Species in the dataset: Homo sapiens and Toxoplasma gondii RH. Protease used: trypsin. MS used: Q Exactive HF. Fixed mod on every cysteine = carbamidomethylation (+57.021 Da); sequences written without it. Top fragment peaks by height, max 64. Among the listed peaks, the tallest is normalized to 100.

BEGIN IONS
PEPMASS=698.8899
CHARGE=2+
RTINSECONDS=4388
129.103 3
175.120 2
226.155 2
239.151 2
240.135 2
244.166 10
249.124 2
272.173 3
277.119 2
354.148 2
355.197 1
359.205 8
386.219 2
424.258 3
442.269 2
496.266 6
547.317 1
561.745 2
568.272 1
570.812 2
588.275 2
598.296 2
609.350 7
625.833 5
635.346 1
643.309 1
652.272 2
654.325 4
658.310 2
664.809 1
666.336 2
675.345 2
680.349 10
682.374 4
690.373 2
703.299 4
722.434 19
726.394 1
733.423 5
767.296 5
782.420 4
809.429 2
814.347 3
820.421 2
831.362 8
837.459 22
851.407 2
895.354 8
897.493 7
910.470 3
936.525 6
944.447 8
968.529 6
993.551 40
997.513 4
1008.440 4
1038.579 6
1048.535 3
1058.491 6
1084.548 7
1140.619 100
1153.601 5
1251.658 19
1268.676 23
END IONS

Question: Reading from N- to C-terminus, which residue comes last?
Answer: R, arginine.

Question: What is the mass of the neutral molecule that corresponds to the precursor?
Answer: Neutral mass = 2 × (m/z − 1.00728) = 1395.765 Da.

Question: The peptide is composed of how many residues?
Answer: 12 residues.

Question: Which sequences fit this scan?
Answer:
- KQFGVDILHPSR, very high, 99%

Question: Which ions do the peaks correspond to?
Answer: 175.12 -> y_1; 239.15 -> b_2-H2O; 240.14 -> b_2-NH3; 359.21 -> y_3; 386.22 -> b_3-H2O; 496.27 -> y_4; 570.81 -> y_10 2+; 609.35 -> y_5; 625.83 -> y_11-H2O 2+; 675.35 -> b_6; 690.37 -> parent-NH3 2+; 722.43 -> y_6; 837.46 -> y_7; 936.53 -> y_8; 993.55 -> y_9; 1038.58 -> b_9; 1140.62 -> y_10; 1251.66 -> y_11-NH3; 1268.68 -> y_11
Probably co-isolated: EFLLQDSDM(ox)QR (2+, m/z 699.32): 277.12 -> b_2; 652.27 -> y_5; 767.30 -> y_6; 895.35 -> y_7; 1008.44 -> y_8